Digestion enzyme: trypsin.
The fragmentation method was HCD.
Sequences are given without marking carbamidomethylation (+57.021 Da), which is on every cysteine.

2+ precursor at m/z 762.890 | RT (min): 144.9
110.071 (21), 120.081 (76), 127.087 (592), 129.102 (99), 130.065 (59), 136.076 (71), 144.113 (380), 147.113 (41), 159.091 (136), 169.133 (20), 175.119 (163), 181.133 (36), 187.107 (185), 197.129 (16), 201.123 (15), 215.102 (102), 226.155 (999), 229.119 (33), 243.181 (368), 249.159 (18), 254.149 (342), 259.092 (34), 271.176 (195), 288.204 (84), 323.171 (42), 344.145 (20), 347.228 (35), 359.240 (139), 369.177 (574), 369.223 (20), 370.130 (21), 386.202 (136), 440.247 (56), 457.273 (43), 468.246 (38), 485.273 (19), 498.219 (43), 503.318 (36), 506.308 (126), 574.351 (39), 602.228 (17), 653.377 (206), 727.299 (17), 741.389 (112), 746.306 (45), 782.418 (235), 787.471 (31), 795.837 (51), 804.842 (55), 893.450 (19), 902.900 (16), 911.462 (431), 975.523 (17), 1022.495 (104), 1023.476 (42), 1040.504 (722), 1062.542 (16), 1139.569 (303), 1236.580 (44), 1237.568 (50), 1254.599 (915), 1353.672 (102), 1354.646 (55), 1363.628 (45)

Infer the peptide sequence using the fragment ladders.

For precursor m/z 762.890 and charge 2+: neutral mass 1523.765 Da.

From a start of water plus a proton (19.018), the y ions read from the C-terminal end:
y1 175.119: +156.101 = R
y2 288.204: +113.085 = L/I
y3 359.240: +71.036 = A
y4 506.308: +147.068 = F
y5 653.377: +147.069 = F
y6 782.418: +129.041 = E
y7 911.462: +129.044 = E
y8 1040.504: +129.042 = E
y9 1139.569: +99.065 = V
y10 1254.599: +115.030 = D
y11 1353.672: +99.073 = V
What remains between the final y ion and the whole peptide (MH+)? 171.10 = K with the terminal +43.01

b series, N-terminal end first, starting from the mass of a proton (1.007):
b 271.176: +270.169 = residues left unassigned
b 386.202: +115.026 = D
b 485.273: +99.071 = V
b 1237.568: +752.295 = residues left unassigned
MH+ minus water minus the last b ion: 269.19 = a gap, perhaps L/I + R

The peptide in the match is (carb)-KVDVEEEFFALR, at 1523.762 Da by calculation. The masses do not tell L from I, so that choice is not read from the ladders.

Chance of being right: 0.99
Marked peaks:
1254.599 → y10
1040.504 → y8
369.177 → b3-17
911.462 → y7
144.113 → a1
243.181 → a2
254.149 → b2-17
1139.569 → y9
782.418 → y6
653.377 → y5
271.176 → b2
187.107 → internal VD-28
175.119 → y1
359.240 → y3
386.202 → b3
506.308 → y4
1022.495 → y8-18
1353.672 → y11
215.102 → internal VD
288.204 → y2
120.081 → imm. F
1237.568 → b10
1236.580 → y10-18
1023.476 → y8-17
468.246 → b4-17
259.092 → internal EE
229.119 → internal VE
344.145 → internal DVE
485.273 → b4
893.450 → y7-18
201.123 → internal VE-28